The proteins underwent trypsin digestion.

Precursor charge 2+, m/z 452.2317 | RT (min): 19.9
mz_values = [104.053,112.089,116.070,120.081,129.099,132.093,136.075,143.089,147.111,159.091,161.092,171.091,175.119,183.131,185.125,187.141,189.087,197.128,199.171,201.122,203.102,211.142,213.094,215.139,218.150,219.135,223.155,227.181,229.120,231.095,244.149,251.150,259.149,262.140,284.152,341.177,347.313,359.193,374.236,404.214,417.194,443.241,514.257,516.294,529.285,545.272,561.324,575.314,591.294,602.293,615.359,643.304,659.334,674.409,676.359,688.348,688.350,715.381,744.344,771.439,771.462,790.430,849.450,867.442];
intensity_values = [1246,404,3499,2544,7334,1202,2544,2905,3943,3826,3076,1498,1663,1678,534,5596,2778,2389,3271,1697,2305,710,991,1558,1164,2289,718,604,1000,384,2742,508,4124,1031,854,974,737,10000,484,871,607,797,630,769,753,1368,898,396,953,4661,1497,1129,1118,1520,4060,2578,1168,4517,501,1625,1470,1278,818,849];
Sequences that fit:
1. STLGWPDK, almost certain, 99%
Theoretical neutral mass: 902.4498 Da
Mass error: -1.0 ppm
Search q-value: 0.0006
Ions assigned:
y1: 147.111
Imm-W: 159.091
a2: 161.092
b2: 189.087
y2: 262.140
b4: 359.193
b5: 545.272
y5: 602.293
y6: 715.381